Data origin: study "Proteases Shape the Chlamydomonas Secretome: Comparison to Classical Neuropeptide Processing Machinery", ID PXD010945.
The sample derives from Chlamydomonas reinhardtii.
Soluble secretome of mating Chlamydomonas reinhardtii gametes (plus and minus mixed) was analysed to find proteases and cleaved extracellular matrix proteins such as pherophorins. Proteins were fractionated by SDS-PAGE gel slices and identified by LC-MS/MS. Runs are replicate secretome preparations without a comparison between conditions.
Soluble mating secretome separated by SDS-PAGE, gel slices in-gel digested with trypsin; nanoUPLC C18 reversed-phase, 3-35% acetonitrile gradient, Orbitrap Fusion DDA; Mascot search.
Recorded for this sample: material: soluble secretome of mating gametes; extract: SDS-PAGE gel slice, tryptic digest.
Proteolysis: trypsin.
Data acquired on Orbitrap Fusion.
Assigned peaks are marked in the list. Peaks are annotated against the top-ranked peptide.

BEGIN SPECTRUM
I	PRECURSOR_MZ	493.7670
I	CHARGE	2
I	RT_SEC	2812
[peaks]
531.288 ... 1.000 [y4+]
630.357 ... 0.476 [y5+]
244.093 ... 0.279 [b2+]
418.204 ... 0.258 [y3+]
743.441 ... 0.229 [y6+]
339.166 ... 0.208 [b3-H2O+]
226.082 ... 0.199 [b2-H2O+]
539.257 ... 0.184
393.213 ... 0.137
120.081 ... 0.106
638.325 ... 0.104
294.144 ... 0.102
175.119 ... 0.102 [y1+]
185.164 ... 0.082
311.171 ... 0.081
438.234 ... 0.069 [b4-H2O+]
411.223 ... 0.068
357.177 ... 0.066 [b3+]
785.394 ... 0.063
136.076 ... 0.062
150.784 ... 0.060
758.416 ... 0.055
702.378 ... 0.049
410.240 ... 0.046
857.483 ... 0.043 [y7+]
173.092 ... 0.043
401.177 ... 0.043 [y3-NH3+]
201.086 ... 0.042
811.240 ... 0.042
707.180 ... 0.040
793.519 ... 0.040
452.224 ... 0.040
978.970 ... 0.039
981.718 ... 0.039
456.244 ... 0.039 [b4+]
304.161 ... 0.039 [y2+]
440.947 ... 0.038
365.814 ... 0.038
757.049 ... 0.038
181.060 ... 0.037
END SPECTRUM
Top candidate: ENLVINER [almost certain]
Modifications: none; Chemical formula: C41H71N13O15; Calculated monoisotopic mass: 985.5193 Da; Mass error: +0.2 ppm; Share of listed intensity explained: 65%; Cleavages seen: 7 of 7; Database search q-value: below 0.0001; From protein: ENTH domain-containing protein (CHLRE_09g393136v5, A0A2K3DEC1); Location: 268-275; Order not shown by the fragments: none